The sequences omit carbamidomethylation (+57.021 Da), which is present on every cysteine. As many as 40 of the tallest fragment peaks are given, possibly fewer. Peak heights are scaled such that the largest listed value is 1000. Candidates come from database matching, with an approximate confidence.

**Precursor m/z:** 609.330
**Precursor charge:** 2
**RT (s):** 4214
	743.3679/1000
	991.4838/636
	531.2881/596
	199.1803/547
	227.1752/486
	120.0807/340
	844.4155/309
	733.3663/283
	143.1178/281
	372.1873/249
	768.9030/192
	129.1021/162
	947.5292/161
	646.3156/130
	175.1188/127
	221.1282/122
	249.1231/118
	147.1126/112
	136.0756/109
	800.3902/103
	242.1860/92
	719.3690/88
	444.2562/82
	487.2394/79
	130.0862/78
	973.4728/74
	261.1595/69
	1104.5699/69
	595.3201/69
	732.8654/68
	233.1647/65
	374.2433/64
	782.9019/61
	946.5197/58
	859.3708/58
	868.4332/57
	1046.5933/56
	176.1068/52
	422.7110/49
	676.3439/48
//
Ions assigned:
mz,ion
743.3679,y7+
991.4838,y9+
531.2881,y5+
199.1803,a2+
227.1752,b2+
120.0807,imm. F
844.4155,y8+
372.1873,y7++
646.3156,y6+
175.1188,y1+
221.1282,internal FT-CO
249.1231,internal FT
444.2562,y4+
487.2394,y9-H2O++
973.4728,y9-H2O+
261.1595,internal LF
1104.5699,y10+
233.1647,internal LF-CO
374.2433,b3+
422.7110,y8++
Candidate: ILFTPDSPATR, 99%
Chemical formula: C55H88N14O17
Calculated mass: 1216.6452 Da
Explained intensity: 70%
Backbone bonds with an ion: 8 of 10
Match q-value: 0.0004
Protein match: Retinal-specific phospholipid-transporting ATPase ABCA4 (ABCA4, F1MWM0)
Position in protein: 398-408
Protein's organism: Bos taurus
Order not fixed by the main ion series: P8-T10

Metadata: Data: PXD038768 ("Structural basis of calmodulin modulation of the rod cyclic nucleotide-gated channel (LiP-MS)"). The sample analysed here came from Bos taurus. Sample conditions: material: rod outer segment membranes. Protein digestion was performed with trypsin. Mass spectrometer: Orbitrap Exploris 480. Fragmentation method: HCD.